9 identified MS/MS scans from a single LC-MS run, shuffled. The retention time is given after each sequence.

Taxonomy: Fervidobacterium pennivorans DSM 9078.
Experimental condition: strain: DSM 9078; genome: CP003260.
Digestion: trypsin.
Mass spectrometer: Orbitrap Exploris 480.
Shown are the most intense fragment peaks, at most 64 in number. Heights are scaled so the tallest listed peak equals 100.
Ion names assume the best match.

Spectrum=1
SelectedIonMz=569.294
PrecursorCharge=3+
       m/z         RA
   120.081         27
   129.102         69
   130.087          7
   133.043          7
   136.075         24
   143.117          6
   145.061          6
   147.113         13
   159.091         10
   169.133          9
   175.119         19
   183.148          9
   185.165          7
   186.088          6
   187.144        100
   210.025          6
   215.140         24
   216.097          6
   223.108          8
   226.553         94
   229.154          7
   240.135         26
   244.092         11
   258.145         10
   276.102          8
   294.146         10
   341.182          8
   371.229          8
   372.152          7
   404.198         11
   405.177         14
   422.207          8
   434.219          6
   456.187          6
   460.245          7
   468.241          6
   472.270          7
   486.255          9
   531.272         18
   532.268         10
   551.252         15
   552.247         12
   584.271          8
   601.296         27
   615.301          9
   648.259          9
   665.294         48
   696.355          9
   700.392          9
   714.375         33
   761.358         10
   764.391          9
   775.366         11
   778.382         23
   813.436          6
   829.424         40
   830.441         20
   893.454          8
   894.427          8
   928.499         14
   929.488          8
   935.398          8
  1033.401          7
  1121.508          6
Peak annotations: y(1) +K at 147.113, y(2) +M(ox) at 294.146, y(3) +Q at 422.207, y(4) +E at 551.252, y(5) +N at 665.294, y(6) +L at 778.382, y(9) +DEV at 1121.508, b(2) +TI at 215.140, b(4) +EK at 472.270, b(6) +ID at 700.392, b(7) +E at 829.424, b(8) +V at 928.499, y(1)-H2O at 129.102, y(1)-NH3 at 130.087, y(3)-H2O at 404.198, y(3)-NH3 at 405.177, y(5)-CH4SO at 601.296, y(5)-NH3 at 648.259, y(6)-CH4SO at 714.375, y(6)-NH3 at 761.358, y(9)-H2O^2+ at 552.247, a(2) at 187.144, IEK internal at 371.229, NEQ internal at 372.152, EKID internal at 486.255
Top hit: TIEKIDEVLNEQM(ox)K, 0.99
RT (min): 49.7

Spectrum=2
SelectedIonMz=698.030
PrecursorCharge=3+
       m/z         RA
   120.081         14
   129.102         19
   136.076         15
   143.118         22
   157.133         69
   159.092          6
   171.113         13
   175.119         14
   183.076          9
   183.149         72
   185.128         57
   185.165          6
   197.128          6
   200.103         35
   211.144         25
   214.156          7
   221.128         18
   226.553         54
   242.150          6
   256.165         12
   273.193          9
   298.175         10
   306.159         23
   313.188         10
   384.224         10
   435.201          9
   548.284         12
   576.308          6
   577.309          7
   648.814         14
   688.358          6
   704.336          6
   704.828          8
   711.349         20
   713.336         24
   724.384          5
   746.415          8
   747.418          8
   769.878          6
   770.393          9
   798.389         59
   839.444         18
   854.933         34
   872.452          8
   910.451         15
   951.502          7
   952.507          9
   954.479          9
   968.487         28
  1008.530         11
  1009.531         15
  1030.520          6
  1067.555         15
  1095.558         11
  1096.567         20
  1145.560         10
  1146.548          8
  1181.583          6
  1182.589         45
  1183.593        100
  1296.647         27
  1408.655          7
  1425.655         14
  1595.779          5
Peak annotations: y(1) +R at 175.119, y(2) +M at 306.159, y(3) +E at 435.201, y(4) +L at 548.284, y(5) +Y at 711.349, y(6) +K at 839.444, y(7) +E at 968.487, y(8) +V at 1067.555, y(9) +D at 1182.589, y(10)^2+ +N at 648.814, y(11) +E at 1425.655, y(11)^2+ at 713.336, y(12)^2+ +I at 769.878, y(13) +G at 1595.779, y(13)^2+ at 798.389, y(14)^2+ +L at 854.933, y(16)^2+ +AQ at 954.479, b(2) +AL at 185.128, b(3) +A at 256.165, b(4) +Q at 384.224, y(11)-H2O^2+ at 704.336, y(11)-NH3^2+ at 704.828, y(15)-NH3^2+ at 910.451, a(2) at 157.133, LG-CO internal at 143.118, LG internal at 171.113, AQ internal at 200.103, QL-CO internal at 214.156, QL internal at 242.150, LAQ internal at 313.188, imm. Y at 136.076
Top hit: ALAQLGIENDVEKYLEMR, 0.99
RT (min): 92.4

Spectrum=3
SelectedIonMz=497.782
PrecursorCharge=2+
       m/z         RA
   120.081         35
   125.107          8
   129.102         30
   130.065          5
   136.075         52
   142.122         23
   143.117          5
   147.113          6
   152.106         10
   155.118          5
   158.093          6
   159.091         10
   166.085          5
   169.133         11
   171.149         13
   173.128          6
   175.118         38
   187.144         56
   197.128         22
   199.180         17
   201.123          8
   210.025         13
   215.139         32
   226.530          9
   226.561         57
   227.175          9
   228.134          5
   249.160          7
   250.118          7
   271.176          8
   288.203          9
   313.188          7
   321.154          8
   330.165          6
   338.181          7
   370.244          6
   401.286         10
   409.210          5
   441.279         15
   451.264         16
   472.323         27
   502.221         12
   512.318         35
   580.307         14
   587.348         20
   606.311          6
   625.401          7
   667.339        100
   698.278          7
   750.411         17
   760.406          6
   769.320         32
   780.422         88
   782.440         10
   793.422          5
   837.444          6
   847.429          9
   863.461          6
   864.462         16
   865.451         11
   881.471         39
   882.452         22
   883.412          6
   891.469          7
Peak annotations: y(1) +R at 175.118, y(2) +Y at 338.181, y(3) +I at 451.264, y(4) +E at 580.307, y(5) +S at 667.339, y(6) +I at 780.422, y(7) +T at 881.471, b(2) +LT at 215.139, y(1)-NH3 at 158.093, y(2)-NH3 at 321.154, y(7)-H2O at 863.461, b(2)-H2O at 197.128, a(2) at 187.144, IS-CO internal at 173.128, IS internal at 201.123, ISE internal at 330.165, imm. Y at 136.075
Top hit: LTISEIYR, 0.99
Likely also present: KAVAAAINYDALIR [z=3] - y(2) at 288.203, b(4) at 370.244, y(3) at 401.286, b(5) at 441.279, y(4) at 472.323, b(6) at 512.318, y(5) at 587.348, b(7) at 625.401, y(6) at 750.411
RT (min): 59.0

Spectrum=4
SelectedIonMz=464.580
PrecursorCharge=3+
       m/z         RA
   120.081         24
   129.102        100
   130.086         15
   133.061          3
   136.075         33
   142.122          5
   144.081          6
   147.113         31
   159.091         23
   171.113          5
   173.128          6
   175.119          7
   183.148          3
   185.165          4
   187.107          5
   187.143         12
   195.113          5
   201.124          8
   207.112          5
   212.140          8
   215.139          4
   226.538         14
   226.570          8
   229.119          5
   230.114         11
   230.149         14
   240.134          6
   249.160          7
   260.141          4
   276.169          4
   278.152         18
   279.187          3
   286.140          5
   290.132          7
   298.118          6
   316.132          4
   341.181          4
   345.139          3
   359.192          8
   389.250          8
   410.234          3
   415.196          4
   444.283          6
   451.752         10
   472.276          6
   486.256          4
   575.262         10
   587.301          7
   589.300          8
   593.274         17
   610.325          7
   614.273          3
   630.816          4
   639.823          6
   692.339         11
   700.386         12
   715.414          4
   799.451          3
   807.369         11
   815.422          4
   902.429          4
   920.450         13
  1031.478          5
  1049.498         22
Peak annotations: y(1) +K at 147.113, y(2) +M at 278.152, y(4) +EW at 593.274, y(5) +V at 692.339, y(6) +D at 807.369, y(7) +L at 920.450, y(8) +E at 1049.498, y(9)^2+ +K at 589.300, y(10)^2+ +T at 639.823, b(2) +LT at 215.139, b(4) +KE at 472.276, b(6) +LD at 700.386, b(7) +V at 799.451, y(1)-H2O at 129.102, y(1)-NH3 at 130.086, y(2)-H2O at 260.141, y(4)-H2O at 575.262, y(8)-H2O at 1031.478, y(10)-H2O^2+ at 630.816, a(2) at 187.143, a(4) at 444.283, TKE-H2O internal at 341.181, TKE internal at 359.192, VEW internal at 415.196, KELD internal at 486.256, imm. W at 159.091
Top hit: LTKELDVEWMK, 0.99
RT (min): 58.6

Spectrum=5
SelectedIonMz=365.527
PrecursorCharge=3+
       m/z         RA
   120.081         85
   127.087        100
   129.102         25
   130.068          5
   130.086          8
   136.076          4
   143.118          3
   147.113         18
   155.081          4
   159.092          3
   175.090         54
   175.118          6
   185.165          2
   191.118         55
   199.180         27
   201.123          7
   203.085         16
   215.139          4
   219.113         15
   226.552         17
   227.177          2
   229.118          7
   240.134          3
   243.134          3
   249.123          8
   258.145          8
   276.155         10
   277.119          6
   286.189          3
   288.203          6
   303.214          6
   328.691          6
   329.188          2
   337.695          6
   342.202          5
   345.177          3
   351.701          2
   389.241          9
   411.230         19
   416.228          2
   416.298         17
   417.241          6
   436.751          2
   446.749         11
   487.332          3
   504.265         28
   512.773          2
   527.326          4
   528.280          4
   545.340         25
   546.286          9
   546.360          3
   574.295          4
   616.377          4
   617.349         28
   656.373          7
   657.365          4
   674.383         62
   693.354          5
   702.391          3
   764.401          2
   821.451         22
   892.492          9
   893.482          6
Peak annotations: y(1) +K at 147.113, y(2) +R at 303.214, y(3) +I at 416.298, y(4) +E at 545.340, y(5) +E at 674.383, y(5)^2+ at 337.695, y(6) +F at 821.451, y(6)^2+ at 411.230, y(7) +A at 892.492, y(7)^2+ at 446.749, b(2) +AM at 203.085, y(1)-H2O at 129.102, y(1)-NH3 at 130.086, y(2)-NH3 at 286.189, y(4)-H2O at 527.326, y(5)-H2O at 656.373, y(5)-H2O^2+ at 328.691, a(2) at 175.090, AF-CO internal at 191.118, EI-CO internal at 215.139, AF internal at 219.113, EI internal at 243.134, FE-CO internal at 249.123, FE internal at 277.119, EEIR internal at 528.280, imm. F at 120.081
Top hit: AMAFEEIRK, 0.99
RT (min): 34.4

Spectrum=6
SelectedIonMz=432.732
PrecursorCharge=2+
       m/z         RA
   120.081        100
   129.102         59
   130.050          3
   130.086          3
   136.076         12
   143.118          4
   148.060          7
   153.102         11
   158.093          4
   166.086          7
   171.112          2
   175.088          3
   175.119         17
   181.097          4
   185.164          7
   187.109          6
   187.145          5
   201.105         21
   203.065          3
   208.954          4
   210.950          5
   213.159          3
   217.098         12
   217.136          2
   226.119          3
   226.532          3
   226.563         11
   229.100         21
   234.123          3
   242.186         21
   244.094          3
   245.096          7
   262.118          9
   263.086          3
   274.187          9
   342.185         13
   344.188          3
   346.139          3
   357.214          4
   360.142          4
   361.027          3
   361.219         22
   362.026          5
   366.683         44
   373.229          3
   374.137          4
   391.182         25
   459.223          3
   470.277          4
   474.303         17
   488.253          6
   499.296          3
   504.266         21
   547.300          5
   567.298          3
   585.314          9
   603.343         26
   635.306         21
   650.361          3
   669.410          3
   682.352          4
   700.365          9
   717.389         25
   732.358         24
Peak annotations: y(1) +R at 175.119, y(2) +V at 274.187, y(3) +S at 361.219, y(4) +L at 474.303, y(5) +E at 603.343, y(6) +N at 717.389, b(2) +FN at 262.118, y(1)-NH3 at 158.093, y(3)-NH3 at 344.188, y(6)-NH3 at 700.365, b(3)-NH3 at 374.137, a(2) at 234.123, imm. F at 120.081
Top hit: FNELSVR, 0.99
Likely also present: MPMLKDE [z=2] - y(1) at 148.060, b(2) at 229.100, y(2) at 263.086, b(3) at 360.142, y(3) at 391.182, y(4) at 504.266, y(5) at 635.306, y(6) at 732.358
RT (min): 36.6

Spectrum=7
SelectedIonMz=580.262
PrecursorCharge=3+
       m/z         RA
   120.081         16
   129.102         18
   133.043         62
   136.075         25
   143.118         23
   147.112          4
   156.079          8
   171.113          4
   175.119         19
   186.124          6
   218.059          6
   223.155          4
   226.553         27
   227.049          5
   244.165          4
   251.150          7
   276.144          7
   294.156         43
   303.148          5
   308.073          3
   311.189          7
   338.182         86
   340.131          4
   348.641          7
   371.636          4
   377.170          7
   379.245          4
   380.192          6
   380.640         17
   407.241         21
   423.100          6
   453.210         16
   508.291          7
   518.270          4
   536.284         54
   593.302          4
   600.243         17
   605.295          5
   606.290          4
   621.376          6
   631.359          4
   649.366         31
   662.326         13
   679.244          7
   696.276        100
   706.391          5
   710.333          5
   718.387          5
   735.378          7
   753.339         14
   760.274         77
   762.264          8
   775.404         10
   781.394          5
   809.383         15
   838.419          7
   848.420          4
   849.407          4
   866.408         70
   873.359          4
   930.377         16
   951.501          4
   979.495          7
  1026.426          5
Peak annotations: y(1) +R at 175.119, y(2) +Y at 338.182, y(3) +D at 453.210, y(4) +M(ox) at 600.243, y(5) +C(cam) at 760.274, y(5)^2+ at 380.640, y(6) +I at 873.359, y(7) +G at 930.377, b(3) +GVH at 294.156, b(4) +I at 407.241, b(5) +E at 536.284, b(6) +I at 649.366, b(9) +C(cam)GI at 979.495, y(5)-CH4SO at 696.276, y(5)-CH4SO^2+ at 348.641, y(5)-H2O^2+ at 371.636, b(3)-H2O at 276.144, b(5)-H2O at 518.270, b(6)-H2O at 631.359, a(2) at 129.102, a(4) at 379.245, a(5) at 508.291, a(9) at 951.501, GI-CO internal at 143.118, GI internal at 171.113, C(cam)G internal at 218.059, HI-CO internal at 223.155, HI internal at 251.150, C(cam)M(ox) internal at 308.073, HIE internal at 380.192, C(cam)M(ox)D internal at 423.100, imm. C(cam) at 133.043, imm. Y at 136.075
Top hit: GVHIEIC(cam)GIC(cam)M(ox)DYR, 0.99
RT (min): 60.2

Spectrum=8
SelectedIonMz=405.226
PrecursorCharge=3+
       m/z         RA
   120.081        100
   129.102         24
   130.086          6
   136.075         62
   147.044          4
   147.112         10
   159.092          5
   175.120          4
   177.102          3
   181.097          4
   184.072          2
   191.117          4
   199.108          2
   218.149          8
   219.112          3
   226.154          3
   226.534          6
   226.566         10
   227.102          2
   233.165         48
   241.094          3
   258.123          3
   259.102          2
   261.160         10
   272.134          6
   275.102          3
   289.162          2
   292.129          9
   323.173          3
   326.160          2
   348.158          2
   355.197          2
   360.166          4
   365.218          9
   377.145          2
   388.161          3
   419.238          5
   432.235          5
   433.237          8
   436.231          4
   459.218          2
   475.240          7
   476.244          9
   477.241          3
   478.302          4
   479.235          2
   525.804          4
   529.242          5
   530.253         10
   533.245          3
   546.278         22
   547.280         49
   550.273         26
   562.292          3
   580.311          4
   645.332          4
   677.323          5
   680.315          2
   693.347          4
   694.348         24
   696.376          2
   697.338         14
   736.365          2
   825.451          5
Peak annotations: y(1) +K at 147.112, y(2) +A at 218.149, y(3) +F at 365.218, y(4) +L at 478.302, y(7) +EAF at 825.451, y(9)^2+ +PK at 525.804, b(6) at 736.365, y(1)-H2O at 129.102, y(1)-NH3 at 130.086, PKE internal at 355.197, imm. F at 120.081, imm. Y at 136.075
Top hit: YPKEAFLFAK, 0.99
RT (min): 55.0

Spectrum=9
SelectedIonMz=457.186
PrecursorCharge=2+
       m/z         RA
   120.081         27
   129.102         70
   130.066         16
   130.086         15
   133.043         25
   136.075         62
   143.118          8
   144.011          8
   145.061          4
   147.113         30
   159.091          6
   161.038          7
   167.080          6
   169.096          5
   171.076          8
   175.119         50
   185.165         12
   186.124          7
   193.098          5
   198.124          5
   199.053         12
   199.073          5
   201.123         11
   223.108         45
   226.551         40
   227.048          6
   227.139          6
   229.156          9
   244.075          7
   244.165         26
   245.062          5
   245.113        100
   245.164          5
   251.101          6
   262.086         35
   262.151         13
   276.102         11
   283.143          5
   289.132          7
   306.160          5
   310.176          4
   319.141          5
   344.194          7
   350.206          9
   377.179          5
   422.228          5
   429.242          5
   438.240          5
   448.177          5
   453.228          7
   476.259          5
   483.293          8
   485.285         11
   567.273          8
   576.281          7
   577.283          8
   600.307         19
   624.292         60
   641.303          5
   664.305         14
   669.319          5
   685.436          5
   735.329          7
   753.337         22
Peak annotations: y(1) +R at 175.119, y(2) +M at 306.160, y(3) +F at 453.228, y(4) +N at 567.273, y(5) +G at 624.292, y(6) +E at 753.337, y(2)-NH3 at 289.132, y(6)-H2O at 735.329, a(1) at 133.043, a(2) at 262.086, p-H2O^2+ at 448.177, GNF internal at 319.141, imm. F at 120.081
Top hit: C(cam)EGNFMR, 0.99
RT (min): 24.8